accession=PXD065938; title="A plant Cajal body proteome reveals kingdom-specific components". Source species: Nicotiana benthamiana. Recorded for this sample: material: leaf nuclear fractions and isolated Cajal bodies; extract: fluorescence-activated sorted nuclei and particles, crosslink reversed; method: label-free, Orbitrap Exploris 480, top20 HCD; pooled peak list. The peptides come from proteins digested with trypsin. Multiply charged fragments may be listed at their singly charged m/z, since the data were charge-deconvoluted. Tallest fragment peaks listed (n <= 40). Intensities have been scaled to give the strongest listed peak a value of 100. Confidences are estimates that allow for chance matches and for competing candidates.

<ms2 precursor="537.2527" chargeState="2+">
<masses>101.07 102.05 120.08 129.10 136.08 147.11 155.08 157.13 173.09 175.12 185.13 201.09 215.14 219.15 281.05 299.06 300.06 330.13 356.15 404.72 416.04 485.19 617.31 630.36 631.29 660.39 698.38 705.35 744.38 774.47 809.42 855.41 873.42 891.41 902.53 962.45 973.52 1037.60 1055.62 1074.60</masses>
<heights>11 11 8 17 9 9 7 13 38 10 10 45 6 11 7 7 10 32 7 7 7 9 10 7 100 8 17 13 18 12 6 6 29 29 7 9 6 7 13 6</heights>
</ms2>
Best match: AEEIPEEEK, probability 0.99
Monoisotopic mass: 1072.4924 Da
Explained intensity: 54%
Bonds covered: 4 of 8
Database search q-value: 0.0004
Precursor neutral mass: 1072.491 Da
Stretches of unproven order: A1-E2, P5-E8
Annotation:
102.05 → imm(E)
129.10 → y1-H2O
147.11 → y1
173.09 → a2
201.09 → b2
330.13 → b3
356.15 → int. PEE
485.19 → int. PEEE
631.29 → y5
744.38 → y6
855.41 → y7-H2O
873.42 → y7